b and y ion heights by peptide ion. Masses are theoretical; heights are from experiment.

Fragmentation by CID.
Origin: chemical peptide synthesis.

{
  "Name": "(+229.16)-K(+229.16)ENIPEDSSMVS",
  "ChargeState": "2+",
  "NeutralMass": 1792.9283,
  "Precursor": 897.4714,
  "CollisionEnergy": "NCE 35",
  "peaks": [[585.350, 120, "b6²⁺"], [587.428, 50, "b1"], [642.864, 859, "b7²⁺"], [686.380, 140, "b8²⁺"], [716.471, 100, "b2"], [729.896, 609, "b9²⁺"], [795.416, 769, "b10²⁺"], [830.514, 280, "b3"], [844.950, 999, "b11²⁺"], [851.345, 190, "y8"], [943.598, 490, "b4"], [964.429, 10, "y9"], [1169.693, 40, "b6"], [1284.720, 30, "b7"], [1371.752, 10, "b8"], [1458.784, 10, "b9"], [1589.825, 10, "b10"]]
}

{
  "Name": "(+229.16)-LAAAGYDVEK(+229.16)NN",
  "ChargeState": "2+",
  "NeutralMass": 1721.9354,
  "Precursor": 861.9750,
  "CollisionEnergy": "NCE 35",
  "peaks": [[343.254, 350, "b1"], [414.291, 500, "b2"], [474.253, 50, "y6²⁺"], [485.328, 524, "b3"], [555.785, 75, "y7²⁺"], [556.366, 524, "b4"], [584.296, 50, "y8²⁺"], [604.362, 300, "y3"], [613.387, 275, "b5"], [655.333, 175, "y10²⁺"], [690.852, 824, "y11²⁺"], [733.404, 300, "y4"], [738.927, 475, "b10²⁺"], [776.450, 200, "b6"], [795.948, 824, "b11²⁺"], [832.473, 799, "y5"], [891.477, 999, "b7"], [947.500, 250, "y6"], [990.546, 225, "b8"], [1110.563, 175, "y7"], [1119.588, 325, "b9"], [1167.584, 425, "y8"], [1238.621, 350, "y9"], [1309.659, 375, "y10"], [1380.696, 375, "y11"], [1476.846, 25, "b10"]]
}

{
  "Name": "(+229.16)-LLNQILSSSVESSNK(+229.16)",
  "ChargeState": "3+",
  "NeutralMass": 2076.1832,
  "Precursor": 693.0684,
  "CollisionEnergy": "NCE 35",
  "peaks": [[289.179, 10, "y3²⁺"], [376.276, 300, "y1"], [397.216, 30, "y5²⁺"], [446.750, 40, "y6²⁺"], [456.338, 30, "b2"], [490.319, 350, "y2"], [570.381, 60, "b3"], [577.351, 300, "y3"], [633.841, 999, "y10²⁺"], [664.383, 300, "y4"], [698.440, 60, "b4"], [754.412, 50, "y12²⁺"], [793.425, 280, "y5"], [811.524, 90, "b5"], [867.975, 50, "y14²⁺"], [892.494, 50, "y6"], [924.608, 90, "b6"], [979.526, 20, "y7"], [1011.640, 60, "b7"], [1066.558, 10, "y8"], [1098.672, 30, "b8"], [1153.590, 30, "y9"], [1185.704, 40, "b9"], [1284.772, 20, "b10"]]
}

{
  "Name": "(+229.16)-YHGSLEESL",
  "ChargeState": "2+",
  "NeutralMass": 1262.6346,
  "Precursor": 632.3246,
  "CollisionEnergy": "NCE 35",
  "peaks": [[219.134, 20, "y2"], [337.677, 50, "b4²⁺"], [348.177, 20, "y3"], [393.234, 30, "b1"], [394.219, 60, "b5²⁺"], [458.740, 420, "b6²⁺"], [477.219, 10, "y4"], [523.261, 999, "b7²⁺"], [530.292, 120, "b2"], [566.777, 689, "b8²⁺"], [587.314, 60, "b3"], [590.303, 40, "y5"], [674.346, 70, "b4"], [734.357, 20, "y7"], [787.430, 130, "b5"], [871.416, 40, "y8"], [916.473, 160, "b6"], [1045.515, 50, "b7"]]
}